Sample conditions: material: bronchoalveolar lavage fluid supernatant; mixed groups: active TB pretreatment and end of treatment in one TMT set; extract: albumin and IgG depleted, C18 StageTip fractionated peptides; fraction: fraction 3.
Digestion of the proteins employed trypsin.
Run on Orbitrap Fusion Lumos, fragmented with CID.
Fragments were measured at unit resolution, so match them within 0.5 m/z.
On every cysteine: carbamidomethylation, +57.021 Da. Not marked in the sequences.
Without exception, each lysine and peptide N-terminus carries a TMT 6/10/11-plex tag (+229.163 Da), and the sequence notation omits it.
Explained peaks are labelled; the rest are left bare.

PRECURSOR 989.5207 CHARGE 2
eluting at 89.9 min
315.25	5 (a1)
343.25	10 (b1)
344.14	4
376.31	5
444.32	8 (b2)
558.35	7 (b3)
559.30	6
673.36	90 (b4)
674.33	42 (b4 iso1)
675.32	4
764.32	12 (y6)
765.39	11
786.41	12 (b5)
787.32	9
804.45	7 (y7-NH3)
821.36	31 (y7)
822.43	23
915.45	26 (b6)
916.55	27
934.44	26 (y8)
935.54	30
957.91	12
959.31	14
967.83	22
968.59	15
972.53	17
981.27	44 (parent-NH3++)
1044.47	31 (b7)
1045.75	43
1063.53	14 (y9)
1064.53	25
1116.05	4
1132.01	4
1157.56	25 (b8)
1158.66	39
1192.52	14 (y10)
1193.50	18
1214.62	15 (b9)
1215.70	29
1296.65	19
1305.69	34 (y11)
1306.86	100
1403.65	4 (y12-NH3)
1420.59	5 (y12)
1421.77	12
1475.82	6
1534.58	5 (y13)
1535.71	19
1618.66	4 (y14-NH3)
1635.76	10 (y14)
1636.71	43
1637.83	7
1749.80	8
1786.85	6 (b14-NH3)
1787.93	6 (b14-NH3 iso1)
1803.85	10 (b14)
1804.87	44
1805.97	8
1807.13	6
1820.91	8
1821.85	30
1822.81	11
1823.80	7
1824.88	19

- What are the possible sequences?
  LTNDIEELGPYTLDR (0.99)

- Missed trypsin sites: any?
  There are none.

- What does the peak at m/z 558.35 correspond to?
  m/z: 558.35 | Ion: b3 | Description: the first 3 residues (LTN), charge 1+

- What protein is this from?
  Mucin-16 (MUC16, Q8WXI7), residues 12325 to 12339.